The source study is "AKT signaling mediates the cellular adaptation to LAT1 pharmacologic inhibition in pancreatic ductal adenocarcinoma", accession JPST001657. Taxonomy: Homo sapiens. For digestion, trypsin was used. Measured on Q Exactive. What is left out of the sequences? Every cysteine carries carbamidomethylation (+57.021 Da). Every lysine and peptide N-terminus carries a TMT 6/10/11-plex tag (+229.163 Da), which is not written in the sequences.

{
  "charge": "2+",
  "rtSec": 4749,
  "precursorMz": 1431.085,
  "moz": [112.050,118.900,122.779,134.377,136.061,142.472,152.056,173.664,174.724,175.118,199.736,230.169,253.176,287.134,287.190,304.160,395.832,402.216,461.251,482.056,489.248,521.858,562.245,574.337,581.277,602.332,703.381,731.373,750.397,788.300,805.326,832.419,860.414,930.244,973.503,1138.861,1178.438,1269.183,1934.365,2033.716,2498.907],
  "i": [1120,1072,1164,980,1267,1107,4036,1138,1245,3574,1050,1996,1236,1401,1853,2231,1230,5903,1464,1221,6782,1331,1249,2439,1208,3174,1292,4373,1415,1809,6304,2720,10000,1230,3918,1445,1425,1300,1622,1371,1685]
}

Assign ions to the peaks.
175.118 y1; 230.169 cleaved tag; 287.134 y2-NH3; 287.190 b1; 304.160 y2; 402.216 b2; 461.251 a3; 489.248 b3; 562.245 y4; 574.337 a4; 602.332 b4; 703.381 a5; 731.373 b5; 788.300 y6-NH3; 805.326 y6; 832.419 a6; 860.414 b6; 973.503 b7; 1178.438 y9

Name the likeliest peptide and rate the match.
GDSIEEILADS[Phospho]EDEEDNEEEER (high, 99%)

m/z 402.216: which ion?
The peak at m/z 402.216 belongs to b2, i.e. the first 2 residues (GD), charge 1+.

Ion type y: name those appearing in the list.
y1, y2, y4, y6 and y9.

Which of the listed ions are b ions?
b1, b2, b3, b4, b5, b6 and b7.

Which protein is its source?
RRP12-like protein (RRP12, Q5JTH9), residues 1070 to 1091.